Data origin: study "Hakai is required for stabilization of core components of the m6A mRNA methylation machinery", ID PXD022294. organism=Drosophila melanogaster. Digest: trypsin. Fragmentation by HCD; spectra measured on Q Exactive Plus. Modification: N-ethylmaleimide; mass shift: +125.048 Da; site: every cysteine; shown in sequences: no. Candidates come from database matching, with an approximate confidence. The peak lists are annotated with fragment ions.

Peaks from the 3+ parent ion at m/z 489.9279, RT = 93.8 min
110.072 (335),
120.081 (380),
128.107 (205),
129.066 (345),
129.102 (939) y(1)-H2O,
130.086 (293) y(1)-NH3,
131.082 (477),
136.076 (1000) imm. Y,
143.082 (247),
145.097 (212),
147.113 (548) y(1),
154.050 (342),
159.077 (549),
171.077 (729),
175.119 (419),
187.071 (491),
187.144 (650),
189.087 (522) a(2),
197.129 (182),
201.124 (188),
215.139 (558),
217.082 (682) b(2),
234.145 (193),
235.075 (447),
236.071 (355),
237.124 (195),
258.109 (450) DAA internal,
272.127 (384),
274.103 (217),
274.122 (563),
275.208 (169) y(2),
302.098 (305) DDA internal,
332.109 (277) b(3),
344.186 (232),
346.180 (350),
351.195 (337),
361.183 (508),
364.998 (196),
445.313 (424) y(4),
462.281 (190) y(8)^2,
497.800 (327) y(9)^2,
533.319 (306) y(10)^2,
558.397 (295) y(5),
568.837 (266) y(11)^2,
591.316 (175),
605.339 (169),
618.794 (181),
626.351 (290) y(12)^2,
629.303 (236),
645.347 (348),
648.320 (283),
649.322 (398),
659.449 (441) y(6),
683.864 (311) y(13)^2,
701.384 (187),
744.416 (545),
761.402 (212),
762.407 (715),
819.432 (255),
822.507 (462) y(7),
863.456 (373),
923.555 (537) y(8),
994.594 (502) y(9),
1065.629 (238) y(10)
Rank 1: TDDAAATYTLGLKK
Confidence: near certain, 99%
Alternatives: none close
Modified residues: none
Molecular formula: C64H106N16O23
Calculated monoisotopic mass: 1466.7617 Da
Error: +0.1 ppm
Bonds covered: 12 of 13
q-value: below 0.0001
Source protein: Pre-mRNA-processing factor 6 (Prp6, Q9VVU6)
Position in protein: 715-728